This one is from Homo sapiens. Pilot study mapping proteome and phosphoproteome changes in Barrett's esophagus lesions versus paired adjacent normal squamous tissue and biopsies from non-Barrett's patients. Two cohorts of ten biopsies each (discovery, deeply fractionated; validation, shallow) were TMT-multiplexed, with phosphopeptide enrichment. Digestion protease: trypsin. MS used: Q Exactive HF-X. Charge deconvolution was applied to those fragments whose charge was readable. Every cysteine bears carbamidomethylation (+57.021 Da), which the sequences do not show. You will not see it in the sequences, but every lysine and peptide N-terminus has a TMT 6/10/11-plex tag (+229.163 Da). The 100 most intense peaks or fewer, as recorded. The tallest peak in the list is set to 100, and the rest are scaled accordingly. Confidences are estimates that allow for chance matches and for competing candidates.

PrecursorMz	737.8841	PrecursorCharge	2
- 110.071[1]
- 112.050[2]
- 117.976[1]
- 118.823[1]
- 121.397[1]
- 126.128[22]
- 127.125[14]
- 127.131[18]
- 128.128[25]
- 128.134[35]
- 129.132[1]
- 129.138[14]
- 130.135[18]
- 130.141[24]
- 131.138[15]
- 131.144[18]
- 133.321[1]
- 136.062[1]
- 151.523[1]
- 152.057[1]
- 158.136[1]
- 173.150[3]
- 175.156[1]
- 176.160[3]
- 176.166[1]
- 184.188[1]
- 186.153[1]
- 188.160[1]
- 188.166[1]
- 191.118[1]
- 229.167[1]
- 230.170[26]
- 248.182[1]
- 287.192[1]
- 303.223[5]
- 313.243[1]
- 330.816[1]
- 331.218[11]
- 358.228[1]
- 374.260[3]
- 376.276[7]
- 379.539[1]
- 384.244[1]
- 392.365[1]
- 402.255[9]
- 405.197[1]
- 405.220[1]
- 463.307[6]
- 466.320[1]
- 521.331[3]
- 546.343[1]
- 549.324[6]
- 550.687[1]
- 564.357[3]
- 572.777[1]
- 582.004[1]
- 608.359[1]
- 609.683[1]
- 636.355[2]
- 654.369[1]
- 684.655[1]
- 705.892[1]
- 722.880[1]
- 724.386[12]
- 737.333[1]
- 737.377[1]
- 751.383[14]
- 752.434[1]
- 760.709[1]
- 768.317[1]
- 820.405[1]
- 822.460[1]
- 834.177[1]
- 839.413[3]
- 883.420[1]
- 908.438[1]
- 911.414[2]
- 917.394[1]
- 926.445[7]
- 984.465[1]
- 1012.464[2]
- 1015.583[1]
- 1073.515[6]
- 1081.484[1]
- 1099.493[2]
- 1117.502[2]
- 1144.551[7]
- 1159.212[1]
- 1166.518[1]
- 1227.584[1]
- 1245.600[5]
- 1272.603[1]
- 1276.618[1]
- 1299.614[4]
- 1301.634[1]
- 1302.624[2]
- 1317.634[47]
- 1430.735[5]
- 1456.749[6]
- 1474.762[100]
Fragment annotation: y1 +K = 376.276 | y2 +S = 463.307 | y3 +T = 564.357 | y4 +C = 724.386 | y5 +D = 839.413 | y6 +S = 926.445 | y7 +F = 1073.515 | y8 +A = 1144.551 | y8(2+) = 572.777 | b1 +T = 331.218 | b2 +A = 402.255 | b3 +F = 549.324 | b4 +S = 636.355 | b5 +D = 751.383 | b6 +C = 911.414 | b7 +T = 1012.464 | b8 +S = 1099.493 | y3-H2O = 546.343 | y6-H2O = 908.438 | b2-H2O = 384.244 | b8-H2O = 1081.484 | a1 = 303.223 | a2 = 374.260 | a3 = 521.331 | a4 = 608.359 | a6 = 883.420 | a7 = 984.465 | precursor = 1474.762 | whole tag = 230.170 | tag reporter = 126.128 | tag reporter = 127.125 | tag reporter = 127.131 | tag reporter = 128.128 | tag reporter = 128.134 | tag reporter = 129.132 | tag reporter = 129.138 | tag reporter = 130.135 | tag reporter = 130.141 | tag reporter = 131.138 | tag reporter = 131.144
Best hit: TAFSDCTSK
Estimated confidence: 0.99
Share of listed intensity explained: 81%; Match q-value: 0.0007; Taxon: Homo sapiens; Observed mass: 1473.754 Da; Order taken from the database: none